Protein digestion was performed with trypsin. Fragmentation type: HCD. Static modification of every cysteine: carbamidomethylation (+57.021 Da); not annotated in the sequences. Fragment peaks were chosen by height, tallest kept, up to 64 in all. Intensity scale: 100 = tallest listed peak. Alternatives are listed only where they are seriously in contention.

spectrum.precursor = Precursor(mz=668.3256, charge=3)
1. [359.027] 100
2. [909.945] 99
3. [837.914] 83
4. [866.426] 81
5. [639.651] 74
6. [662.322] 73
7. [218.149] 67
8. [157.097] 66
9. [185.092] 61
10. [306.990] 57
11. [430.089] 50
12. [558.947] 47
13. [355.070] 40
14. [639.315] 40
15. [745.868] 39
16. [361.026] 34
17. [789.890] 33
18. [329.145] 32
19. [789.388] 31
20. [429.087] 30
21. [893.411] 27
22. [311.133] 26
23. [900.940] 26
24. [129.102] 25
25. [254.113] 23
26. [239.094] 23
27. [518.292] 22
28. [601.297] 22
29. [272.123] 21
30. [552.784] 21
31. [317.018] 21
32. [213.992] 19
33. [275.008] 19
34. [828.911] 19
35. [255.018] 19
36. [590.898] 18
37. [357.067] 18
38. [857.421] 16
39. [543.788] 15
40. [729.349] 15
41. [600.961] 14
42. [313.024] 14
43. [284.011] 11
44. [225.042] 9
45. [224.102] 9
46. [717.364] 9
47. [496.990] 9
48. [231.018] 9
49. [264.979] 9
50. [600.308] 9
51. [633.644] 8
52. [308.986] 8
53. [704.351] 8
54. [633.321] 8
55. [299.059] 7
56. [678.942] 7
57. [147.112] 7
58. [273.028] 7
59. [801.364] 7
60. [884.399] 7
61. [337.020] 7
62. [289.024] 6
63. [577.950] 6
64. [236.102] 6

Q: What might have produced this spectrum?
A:
1. SPSGPSGSLENGTKADGKDAK - 0.99

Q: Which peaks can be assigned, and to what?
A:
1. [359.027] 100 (?)
2. [909.945] 99 (y(19)++)
3. [837.914] 83 (y(17)++)
4. [866.426] 81 (y(18)++)
5. [639.651] 74 (y(20)+++ iso1)
6. [662.322] 73 (prec-H2O+++)
7. [218.149] 67 (y(2))
8. [157.097] 66 (a(2))
9. [185.092] 61 (b(2))
10. [306.990] 57 (?)
11. [430.089] 50 (?)
12. [558.947] 47 (?)
13. [355.070] 40 (?)
14. [639.315] 40 (y(20)+++)
15. [745.868] 39 (y(15)++)
16. [361.026] 34 (?)
17. [789.890] 33 (y(16)++ iso1)
18. [329.145] 32 (b(4))
19. [789.388] 31 (y(16)++)
20. [429.087] 30 (?)
21. [893.411] 27 (b(19)++)
22. [311.133] 26 (b(4)-H2O)
23. [900.940] 26 (y(19)-H2O++)
24. [129.102] 25 (y(1)-H2O)
25. [254.113] 23 (b(3)-H2O)
26. [239.094] 23 (?)
27. [518.292] 22 (y(5))
28. [601.297] 22 (?)
29. [272.123] 21 (b(3))
30. [552.784] 21 (y(11)++)
31. [317.018] 21 (?)
32. [213.992] 19 (?)
33. [275.008] 19 (?)
34. [828.911] 19 (y(17)-H2O++)
35. [255.018] 19 (?)
36. [590.898] 18 (?)
37. [357.067] 18 (?)
38. [857.421] 16 (y(18)-H2O++)
39. [543.788] 15 (?)
40. [729.349] 15 (?)
41. [600.961] 14 (?)
42. [313.024] 14 (?)
43. [284.011] 11 (?)
44. [225.042] 9 (?)
45. [224.102] 9 (?)
46. [717.364] 9 (y(14)++)
47. [496.990] 9 (?)
48. [231.018] 9 (?)
49. [264.979] 9 (?)
50. [600.308] 9 (?)
51. [633.644] 8 (?)
52. [308.986] 8 (?)
53. [704.351] 8 (y(7))
54. [633.321] 8 (y(6))
55. [299.059] 7 (?)
56. [678.942] 7 (?)
57. [147.112] 7 (y(1))
58. [273.028] 7 (?)
59. [801.364] 7 (?)
60. [884.399] 7 (b(19)-H2O++)
61. [337.020] 7 (?)
62. [289.024] 6 (?)
63. [577.950] 6 (y(18)+++)
64. [236.102] 6 (?)